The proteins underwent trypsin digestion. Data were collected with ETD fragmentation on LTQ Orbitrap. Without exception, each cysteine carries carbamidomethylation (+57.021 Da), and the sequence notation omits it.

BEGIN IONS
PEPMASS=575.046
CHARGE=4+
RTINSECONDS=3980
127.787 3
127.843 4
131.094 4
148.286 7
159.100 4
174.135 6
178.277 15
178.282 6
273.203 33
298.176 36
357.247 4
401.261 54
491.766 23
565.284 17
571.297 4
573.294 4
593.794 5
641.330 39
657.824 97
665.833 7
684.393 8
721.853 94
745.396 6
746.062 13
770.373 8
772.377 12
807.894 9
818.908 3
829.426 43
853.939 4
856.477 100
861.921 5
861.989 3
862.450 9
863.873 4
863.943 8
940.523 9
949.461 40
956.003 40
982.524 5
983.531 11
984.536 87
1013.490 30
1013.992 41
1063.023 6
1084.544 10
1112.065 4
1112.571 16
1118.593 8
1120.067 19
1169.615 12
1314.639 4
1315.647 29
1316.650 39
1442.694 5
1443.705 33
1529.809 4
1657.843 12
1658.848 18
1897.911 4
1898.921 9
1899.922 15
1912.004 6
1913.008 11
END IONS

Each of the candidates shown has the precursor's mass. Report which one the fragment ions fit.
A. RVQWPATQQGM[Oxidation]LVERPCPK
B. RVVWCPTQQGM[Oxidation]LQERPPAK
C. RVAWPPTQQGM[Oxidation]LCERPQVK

Option A.

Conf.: confident, 99%
Annotated peaks:
131.09: z1
174.14: c1
273.20: c2
401.26: c3
491.77: z8++
565.28: z9++
593.79: z10++
641.33: z5
657.82: z11++
684.39: c5
721.85: z12++
770.37: z6
772.38: z13++
807.89: z14++
829.43: c14++
856.48: c7
949.46: z16++
956.00: c16++
982.52: z8
983.53: z8+H
984.54: c8
1013.49: z17++
1013.99: z17++ isotope
1063.02: z18++
1084.54: c18++
1169.62: c10
1314.64: z11
1315.65: z11+H
1316.65: c11
1442.69: z12
1443.71: z12+H
1657.84: c14
1658.85: c14 isotope
1897.91: z16
1898.92: z16+H
1899.92: z16+H isotope